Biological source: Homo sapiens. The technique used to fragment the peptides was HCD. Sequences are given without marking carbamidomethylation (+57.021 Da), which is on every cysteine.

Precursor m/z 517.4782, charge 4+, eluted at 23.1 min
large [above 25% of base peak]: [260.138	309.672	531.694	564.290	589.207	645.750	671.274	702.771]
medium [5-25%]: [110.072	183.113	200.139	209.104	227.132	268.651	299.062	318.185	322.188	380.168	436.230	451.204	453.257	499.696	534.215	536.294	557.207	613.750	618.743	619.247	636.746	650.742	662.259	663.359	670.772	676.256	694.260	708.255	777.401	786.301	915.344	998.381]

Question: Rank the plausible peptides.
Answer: LAHGGQVNLDM(+15.99)EDHRDED, almost certain, 99%

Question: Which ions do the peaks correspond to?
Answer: 534.215 y4, 671.274 y5, 786.301 y6, 915.344 y7, 531.694 y8^2+, 589.207 y9^2+, 645.750 y10^2+, 702.771 y11^2+, 322.188 b3, 436.230 b5, 564.290 b6, 663.359 b7, 777.401 b8, 998.381 y8-CH4SO, 499.696 y8-CH4SO^2+, 557.207 y9-CH4SO^2+, 613.750 y10-CH4SO^2+, 636.746 y10-H2O^2+, 670.772 y11-CH4SO^2+, 694.260 y11-NH3^2+, 536.294 a6, 209.104 int. AH, 380.168 int. HGGQ, 110.072 imm H